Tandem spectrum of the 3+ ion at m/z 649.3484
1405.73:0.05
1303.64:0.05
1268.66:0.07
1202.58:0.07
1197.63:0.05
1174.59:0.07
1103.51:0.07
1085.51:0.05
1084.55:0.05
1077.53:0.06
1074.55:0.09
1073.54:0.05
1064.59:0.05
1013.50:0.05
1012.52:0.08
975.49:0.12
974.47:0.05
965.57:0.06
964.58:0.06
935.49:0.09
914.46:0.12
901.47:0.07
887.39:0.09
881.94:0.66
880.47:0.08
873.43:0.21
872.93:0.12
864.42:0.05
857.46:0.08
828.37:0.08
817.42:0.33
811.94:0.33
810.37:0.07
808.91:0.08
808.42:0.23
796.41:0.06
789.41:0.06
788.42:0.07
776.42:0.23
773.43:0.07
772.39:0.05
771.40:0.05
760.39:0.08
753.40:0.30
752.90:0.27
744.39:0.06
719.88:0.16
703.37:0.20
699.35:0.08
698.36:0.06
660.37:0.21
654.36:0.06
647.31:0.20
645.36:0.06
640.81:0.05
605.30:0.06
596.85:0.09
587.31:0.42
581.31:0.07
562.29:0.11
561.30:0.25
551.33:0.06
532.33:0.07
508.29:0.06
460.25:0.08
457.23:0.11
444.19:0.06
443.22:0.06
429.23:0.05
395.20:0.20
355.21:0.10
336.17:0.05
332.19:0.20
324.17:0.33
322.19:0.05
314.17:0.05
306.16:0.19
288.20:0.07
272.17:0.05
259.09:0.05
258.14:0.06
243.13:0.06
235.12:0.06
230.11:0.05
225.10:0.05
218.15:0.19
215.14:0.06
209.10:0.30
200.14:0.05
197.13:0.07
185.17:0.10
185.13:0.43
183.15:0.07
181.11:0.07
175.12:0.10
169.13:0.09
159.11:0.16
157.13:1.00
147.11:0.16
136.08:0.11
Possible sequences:
1. SVHAIMDEVGTRVPVHAK	very strong
PTMs: none
Molecular formula: C84H140N26O25S
Monoisotopic mass: 1945.0204 Da
Precursor error: +1.5 ppm
Matched intensity: 26%
Protein's organism: Frankia alni
Neutral mass: 1945.023 Da
Order not shown by the fragments: S1-V2, G10-V13, P14-V15
Fragment matches: y1 (147.11), a2 (159.11), y2-H2O (200.14), y2 (218.15), VGT internal (258.14), b3-H2O (306.16), HAI internal (322.19), b3 (324.17), y3 (355.21), b4 (395.20), b5 (508.29), y10++ (532.33), y5 (551.33), y16+++ (587.31), y11++ (596.85), y12++ (654.36), b13++ (698.36), y13++ (719.88), y14++ (776.42), b15++ (796.41), y15++ (811.94), y16++ (880.47), y9 (964.58)
Likely also present: ALEEGQRVEFQVTQGQK (3+, m/z 649.67): b2 (185.13), b3 (314.17), y3 (332.19), y4 (460.25), y5 (561.30), y6 (660.37), y7 (788.42), y8 (935.49)

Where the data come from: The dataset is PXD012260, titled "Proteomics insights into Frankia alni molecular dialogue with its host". Sample from Frankia alni ACN14a. Sample conditions: strain: ACN14a. Protein digestion was performed with trypsin. Run on Q Exactive.